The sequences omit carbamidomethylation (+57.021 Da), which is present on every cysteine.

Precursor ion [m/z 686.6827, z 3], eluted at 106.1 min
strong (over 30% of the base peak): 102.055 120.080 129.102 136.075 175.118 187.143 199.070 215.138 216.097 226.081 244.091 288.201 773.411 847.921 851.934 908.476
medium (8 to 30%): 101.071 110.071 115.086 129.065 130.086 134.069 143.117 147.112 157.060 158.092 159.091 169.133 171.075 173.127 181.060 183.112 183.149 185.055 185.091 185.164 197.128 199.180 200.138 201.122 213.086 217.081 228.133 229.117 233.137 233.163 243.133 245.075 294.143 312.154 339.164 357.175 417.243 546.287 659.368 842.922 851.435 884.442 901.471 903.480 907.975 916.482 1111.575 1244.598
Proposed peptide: NEIDTLKDEVQNLEEIR - 0.99
Modifications: none | Molecular formula: C86H144N24O34 | Error: -0.7 ppm | Bond coverage: 10 of 16 | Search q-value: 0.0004 | Source protein: BMA-LAM-2, isoform d (bma-lam-2, A0A0J9XNX7) | Species: Brugia malayi | Observed mass: 2057.026 Da | Order taken from the database: N1-E2, D4-K7, D8-V10
Annotated peaks:
175.118 y1
288.201 y2
417.243 y3
546.287 y4
659.368 y5
773.411 y6
901.471 y7
1244.598 y10
851.435 y14++
907.975 y15++
244.091 b2
357.175 b3
158.092 y1-NH3
884.442 y7-NH3
1111.575 y9-H2O
842.922 y14-NH3++
226.081 b2-H2O
339.164 b3-H2O
216.097 a2
101.071 immonium Q
102.055 immonium E
851.934 y14++ iso1
908.476 y15++ iso1

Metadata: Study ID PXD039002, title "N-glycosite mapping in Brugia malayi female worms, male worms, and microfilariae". The material is from Brugia malayi. Sample details: material: microfilariae; time: microfilariae; treatment: PNGase F deglycosylation in 18O water; extract: total tryptic peptides (no enrichment). Proteins were digested with trypsin. Instrument used: Q Exactive. Fragmentation used: HCD.